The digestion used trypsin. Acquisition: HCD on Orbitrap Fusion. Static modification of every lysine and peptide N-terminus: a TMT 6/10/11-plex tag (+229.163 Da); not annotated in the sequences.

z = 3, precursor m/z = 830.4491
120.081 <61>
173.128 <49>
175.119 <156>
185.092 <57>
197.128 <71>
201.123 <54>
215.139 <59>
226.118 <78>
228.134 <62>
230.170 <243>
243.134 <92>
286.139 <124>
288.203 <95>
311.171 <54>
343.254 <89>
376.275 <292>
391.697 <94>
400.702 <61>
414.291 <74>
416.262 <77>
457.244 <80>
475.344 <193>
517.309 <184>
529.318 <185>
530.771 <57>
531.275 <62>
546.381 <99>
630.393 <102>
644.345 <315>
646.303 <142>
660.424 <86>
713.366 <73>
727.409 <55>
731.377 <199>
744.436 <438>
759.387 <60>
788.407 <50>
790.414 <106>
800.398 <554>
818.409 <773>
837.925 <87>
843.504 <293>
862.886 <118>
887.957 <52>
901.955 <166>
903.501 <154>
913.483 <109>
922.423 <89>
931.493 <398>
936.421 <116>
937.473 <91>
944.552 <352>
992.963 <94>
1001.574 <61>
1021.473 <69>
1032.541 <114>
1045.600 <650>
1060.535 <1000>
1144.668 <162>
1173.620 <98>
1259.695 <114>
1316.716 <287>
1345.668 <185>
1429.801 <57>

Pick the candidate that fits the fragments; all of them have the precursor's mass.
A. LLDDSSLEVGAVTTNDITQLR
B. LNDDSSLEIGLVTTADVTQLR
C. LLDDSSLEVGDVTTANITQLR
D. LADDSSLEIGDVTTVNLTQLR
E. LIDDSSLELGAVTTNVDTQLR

D, peptide LADDSSLEIGDVTTVNLTQLR.

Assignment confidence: 0.99
Peaks accounted for:
mz,ion
173.128,int(SL-CO)
175.119,y_1
197.128,int(LT-H2O)
201.123,int(SL)
215.139,int(LT)
228.134,int(NL)
230.170,cleaved tag
243.134,int(LE)
286.139,int(IGD)
288.203,y_2
343.254,b_1
414.291,b_2
416.262,y_3
517.309,y_4
529.318,b_3
630.393,y_5
644.345,b_4
713.366,b_5-H2O
727.409,y_6-NH3
731.377,b_5
744.436,y_6
790.414,a_6
800.398,b_6-H2O
818.409,b_6
843.504,y_7
903.501,a_7
913.483,b_7-H2O
931.493,b_7
944.552,y_8
1032.541,a_8
1045.600,y_9
1060.535,b_8
1144.668,y_10
1173.620,b_9
1259.695,y_11
1316.716,y_12
1345.668,b_11
1429.801,y_13